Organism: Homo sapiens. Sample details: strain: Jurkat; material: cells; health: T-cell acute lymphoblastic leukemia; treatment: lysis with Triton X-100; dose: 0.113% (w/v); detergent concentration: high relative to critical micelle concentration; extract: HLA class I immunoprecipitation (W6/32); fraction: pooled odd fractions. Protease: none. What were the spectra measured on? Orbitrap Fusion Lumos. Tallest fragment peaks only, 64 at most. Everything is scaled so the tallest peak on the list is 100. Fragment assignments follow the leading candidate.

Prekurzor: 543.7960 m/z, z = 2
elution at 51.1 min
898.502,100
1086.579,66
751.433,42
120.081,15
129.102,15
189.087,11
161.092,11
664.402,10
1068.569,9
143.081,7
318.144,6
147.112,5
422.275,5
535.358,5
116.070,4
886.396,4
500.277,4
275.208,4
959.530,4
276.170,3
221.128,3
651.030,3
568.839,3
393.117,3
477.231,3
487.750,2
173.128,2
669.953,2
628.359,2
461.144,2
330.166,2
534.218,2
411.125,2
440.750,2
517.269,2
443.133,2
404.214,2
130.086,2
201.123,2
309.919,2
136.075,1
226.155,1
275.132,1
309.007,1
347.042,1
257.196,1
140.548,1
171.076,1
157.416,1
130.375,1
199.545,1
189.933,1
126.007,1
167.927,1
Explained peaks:
m/z 147.112: y1
m/z 275.208: y2
m/z 422.275: y3
m/z 535.358: y4
m/z 664.402: y5
m/z 751.433: y6
m/z 898.502: y7
m/z 500.277: y8^2
m/z 189.087: b2
m/z 129.102: y1-H2O
m/z 130.086: y1-NH3
m/z 257.196: y2-H2O
m/z 440.750: y7-H2O^2
m/z 171.076: b2-H2O
m/z 318.144: b3-H2O
m/z 534.218: b5-H2O
m/z 161.092: a2
m/z 1086.579: p
m/z 276.170: internal FK
m/z 330.166: internal SEI
m/z 477.231: internal FSEI
m/z 120.081: imm. F
First choice: STFSEIFKK
Assignment confidence: firm
Modified residues: none | Chemical formula: C51H79N11O15 | Calculated mass: 1085.5757 Da | Intensity explained: 80% | Backbone bonds with an ion: 8 of 8 | Protein's organism: Homo sapiens | Precursor neutral mass: 1085.577 Da